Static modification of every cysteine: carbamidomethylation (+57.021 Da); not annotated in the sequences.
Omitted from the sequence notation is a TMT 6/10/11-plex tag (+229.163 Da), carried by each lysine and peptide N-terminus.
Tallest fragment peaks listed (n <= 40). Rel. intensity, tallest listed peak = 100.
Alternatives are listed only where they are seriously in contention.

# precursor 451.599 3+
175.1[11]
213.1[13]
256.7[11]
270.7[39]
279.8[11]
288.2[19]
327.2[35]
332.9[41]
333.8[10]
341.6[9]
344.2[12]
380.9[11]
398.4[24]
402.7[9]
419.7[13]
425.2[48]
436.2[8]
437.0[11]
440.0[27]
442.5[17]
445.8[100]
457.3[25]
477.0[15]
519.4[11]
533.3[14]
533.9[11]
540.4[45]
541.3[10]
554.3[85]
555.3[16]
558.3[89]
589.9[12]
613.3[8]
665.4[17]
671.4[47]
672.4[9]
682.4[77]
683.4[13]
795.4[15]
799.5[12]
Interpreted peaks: 175.1 y1+; 288.2 y2+; 425.2 y3+; 213.1 y3++; 554.3 y4+; 682.4 y5+; 341.6 y5++; 795.4 y6+; 398.4 y6++; 344.2 b1+; 457.3 b2+; 558.3 b3+; 671.4 b4+; 799.5 b5+; 533.3 b7++; 589.9 b8++; 540.4 b3-H2O+; 327.2 b4-H2O++; 445.8 precursor-H2O+++; 555.3 y4+ 13C; 672.4 b4+ 13C; 683.4 y5+ 13C
Interpretation: NLTLQEHLR
Match confidence: 0.99
Lower-ranked matches: none in contention
Modifications: only the fixed ones; Chemical formula: C56[13C]4H102N17[15N]O17; Explained intensity: 72%; Bond coverage: 8 of 8; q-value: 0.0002; From protein: Centrosomal protein of 85 kDa (CEP85, Q6P2H3); Residues: 646-654; Taxon: Homo sapiens; Neutral mass: 1351.775 Da

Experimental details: The specimen is from Homo sapiens. Recorded for this sample: fraction: 2. The peptides come from proteins digested with trypsin. Spectra were recorded on Orbitrap Fusion Lumos using CID fragmentation. Fragment masses are of low resolution, good to about 0.5 m/z.